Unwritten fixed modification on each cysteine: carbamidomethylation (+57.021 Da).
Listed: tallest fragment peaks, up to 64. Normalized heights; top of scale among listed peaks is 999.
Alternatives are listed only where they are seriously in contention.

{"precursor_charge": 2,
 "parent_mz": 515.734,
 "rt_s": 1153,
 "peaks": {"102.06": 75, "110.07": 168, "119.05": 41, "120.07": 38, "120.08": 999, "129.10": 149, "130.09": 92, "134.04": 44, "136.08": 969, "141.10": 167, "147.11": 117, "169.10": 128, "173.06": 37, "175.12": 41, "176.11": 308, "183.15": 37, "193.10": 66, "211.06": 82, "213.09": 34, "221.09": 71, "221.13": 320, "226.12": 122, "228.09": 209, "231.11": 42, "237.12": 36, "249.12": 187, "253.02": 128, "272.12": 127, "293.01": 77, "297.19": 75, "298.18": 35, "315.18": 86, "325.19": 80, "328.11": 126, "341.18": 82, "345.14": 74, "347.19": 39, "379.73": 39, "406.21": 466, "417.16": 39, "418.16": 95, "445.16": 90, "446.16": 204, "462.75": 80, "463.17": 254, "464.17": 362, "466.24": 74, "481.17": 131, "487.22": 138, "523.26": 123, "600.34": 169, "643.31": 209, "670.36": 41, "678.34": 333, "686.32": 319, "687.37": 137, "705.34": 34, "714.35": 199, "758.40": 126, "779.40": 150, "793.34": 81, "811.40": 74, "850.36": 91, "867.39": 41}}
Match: YGPRPDPND
ID confidence: fairly confident, 90%
Also possible: n/a
Formula: C44H63N13O16
Calculated monoisotopic mass: 1029.4516 Da
Share of listed intensity explained: 20%
Bonds covered: 4 of 8
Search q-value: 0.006
Peaks accounted for:
* 134.04 = y1
* 136.08 = immonium Y
* 193.10 = a2
* 221.09 = b2
* 328.11 = y3-NH3
* 345.14 = y3
* 686.32 = b6
* 793.34 = y7-NH3
* 850.36 = y8-NH3
* 867.39 = y8
Apparently also in the isolation window: GDVASPGVAEK, charge 2, m/z 515.27; its peaks: y1 147.11, b2 173.06, b3 272.12, y3 347.19, y6 600.34, y7 687.37, y8 758.40

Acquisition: Protein cleavage by trypsin. Spectra were acquired by HCD fragmentation; the instrument was orbitrap.